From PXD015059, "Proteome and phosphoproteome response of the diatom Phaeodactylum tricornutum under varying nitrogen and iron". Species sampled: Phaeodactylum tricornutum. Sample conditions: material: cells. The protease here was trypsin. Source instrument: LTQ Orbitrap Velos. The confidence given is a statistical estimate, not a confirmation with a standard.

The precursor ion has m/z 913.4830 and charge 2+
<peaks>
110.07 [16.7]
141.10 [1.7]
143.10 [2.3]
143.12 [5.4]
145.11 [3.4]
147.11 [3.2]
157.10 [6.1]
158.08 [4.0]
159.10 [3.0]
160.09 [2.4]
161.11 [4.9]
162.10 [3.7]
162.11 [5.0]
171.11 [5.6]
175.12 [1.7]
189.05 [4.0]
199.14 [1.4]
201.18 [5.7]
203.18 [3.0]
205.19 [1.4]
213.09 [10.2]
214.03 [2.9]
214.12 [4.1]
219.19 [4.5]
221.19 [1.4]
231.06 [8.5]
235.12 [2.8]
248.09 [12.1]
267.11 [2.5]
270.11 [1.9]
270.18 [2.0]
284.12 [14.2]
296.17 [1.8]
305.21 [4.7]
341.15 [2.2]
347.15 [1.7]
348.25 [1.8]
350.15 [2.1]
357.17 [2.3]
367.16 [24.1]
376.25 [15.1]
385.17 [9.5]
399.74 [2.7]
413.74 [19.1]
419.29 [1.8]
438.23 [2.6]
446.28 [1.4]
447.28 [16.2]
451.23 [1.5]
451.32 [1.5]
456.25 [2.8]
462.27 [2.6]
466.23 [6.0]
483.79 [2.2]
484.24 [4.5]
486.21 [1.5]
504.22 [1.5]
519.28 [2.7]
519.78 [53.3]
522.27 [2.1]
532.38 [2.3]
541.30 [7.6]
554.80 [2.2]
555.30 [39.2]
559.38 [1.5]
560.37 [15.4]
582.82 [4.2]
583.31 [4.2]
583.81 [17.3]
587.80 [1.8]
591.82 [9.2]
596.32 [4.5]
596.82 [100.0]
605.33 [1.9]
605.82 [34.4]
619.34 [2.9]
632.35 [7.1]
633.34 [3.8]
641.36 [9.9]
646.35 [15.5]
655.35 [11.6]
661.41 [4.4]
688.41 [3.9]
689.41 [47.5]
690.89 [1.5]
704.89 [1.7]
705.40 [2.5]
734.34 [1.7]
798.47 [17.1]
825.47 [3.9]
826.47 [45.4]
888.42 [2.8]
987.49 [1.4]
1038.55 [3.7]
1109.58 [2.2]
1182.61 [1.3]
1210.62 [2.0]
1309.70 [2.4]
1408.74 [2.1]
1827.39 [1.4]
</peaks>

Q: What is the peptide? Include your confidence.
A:
1. (itraq8)-AALEHPDATVVAVND - almost certain

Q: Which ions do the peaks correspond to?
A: 110.07 (imm H); 143.12 (int. VA-CO); 171.11 (int. VA); 199.14 (int. VV); 213.09 (int. PD); 214.12 (int. VN); 231.06 (y2-NH3); 235.12 (int. HP); 248.09 (y2); 267.11 (int. EH); 270.18 (int. VVA); 284.12 (int. PDA); 305.21 (cleaved tag); 347.15 (y3); 348.25 (a1); 350.15 (int. HPD); 376.25 (b1); 385.17 (int. PDAT); 419.29 (a2); 447.28 (b2); 451.23 (int. ALEH); 484.24 (int. PDATV); 519.78 (b7++); 532.38 (a3); 555.30 (b8++); 560.37 (b3); 583.31 (int. PDATVV); 596.82 (b9-H2O++); 605.82 (b9++); 646.35 (b10-H2O++); 655.35 (b10++); 661.41 (a4); 689.41 (b4); 704.89 (b11++); 798.47 (a5); 826.47 (b5); 1038.55 (b7); 1109.58 (b8); 1210.62 (b9); 1309.70 (b10); 1408.74 (b11)

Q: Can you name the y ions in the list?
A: y2 and y3.

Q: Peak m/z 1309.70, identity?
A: m/z 1309.70 is due to b10, that is, the first 10 residues (AALEHPDATV), charge 1+.

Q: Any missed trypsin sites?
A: Missed cleavages: none.